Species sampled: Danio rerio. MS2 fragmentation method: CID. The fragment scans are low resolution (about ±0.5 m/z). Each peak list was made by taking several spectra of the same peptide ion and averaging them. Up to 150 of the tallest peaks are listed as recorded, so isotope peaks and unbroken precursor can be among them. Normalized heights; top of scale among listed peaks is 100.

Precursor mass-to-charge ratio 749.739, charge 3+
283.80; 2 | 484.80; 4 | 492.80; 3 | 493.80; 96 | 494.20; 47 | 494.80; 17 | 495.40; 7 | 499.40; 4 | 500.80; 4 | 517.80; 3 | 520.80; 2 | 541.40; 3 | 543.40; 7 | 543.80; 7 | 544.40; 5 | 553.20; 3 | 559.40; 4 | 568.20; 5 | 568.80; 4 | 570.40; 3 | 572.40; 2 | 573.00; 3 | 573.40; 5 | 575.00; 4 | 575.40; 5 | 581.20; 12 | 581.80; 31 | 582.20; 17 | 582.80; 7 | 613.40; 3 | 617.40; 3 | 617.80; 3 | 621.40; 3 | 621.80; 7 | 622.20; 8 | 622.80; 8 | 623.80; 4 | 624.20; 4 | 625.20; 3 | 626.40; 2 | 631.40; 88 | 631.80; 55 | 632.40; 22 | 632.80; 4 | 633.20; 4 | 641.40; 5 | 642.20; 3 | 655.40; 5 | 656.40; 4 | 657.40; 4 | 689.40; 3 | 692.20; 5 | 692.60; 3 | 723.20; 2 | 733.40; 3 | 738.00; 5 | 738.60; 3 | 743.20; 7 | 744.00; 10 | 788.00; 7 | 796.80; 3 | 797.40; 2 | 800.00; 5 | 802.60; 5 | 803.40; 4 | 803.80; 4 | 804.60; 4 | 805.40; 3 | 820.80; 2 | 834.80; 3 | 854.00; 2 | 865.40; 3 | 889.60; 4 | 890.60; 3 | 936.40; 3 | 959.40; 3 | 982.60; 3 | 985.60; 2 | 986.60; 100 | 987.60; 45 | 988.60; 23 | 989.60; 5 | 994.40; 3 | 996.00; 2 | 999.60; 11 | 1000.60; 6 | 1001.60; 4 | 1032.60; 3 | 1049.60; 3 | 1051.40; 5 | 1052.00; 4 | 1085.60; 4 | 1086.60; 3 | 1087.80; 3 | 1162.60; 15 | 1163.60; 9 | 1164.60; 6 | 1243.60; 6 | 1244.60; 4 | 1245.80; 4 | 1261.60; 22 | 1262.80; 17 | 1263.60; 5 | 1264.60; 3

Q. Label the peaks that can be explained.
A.
  541.40 y5
  655.40 y6
  802.60 y7
  889.60 y8
  986.60 y9
  493.80 y9²⁺
  1085.60 y10
  499.40 b5
  570.40 b6
  641.40 b7
  999.60 b10
  1162.60 b11
  581.80 b11²⁺
  1261.60 b12
  631.40 b12²⁺
  622.20 b12-H2O²⁺
  744.00 p-H2O³⁺
  987.60 y9 iso1
  1000.60 b10 iso1
  1086.60 y10 iso1
  1163.60 b11 iso1

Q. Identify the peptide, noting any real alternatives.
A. VIANTAATQEYVPSFNPIALK
Estimated probability: 99%
Competing matches: -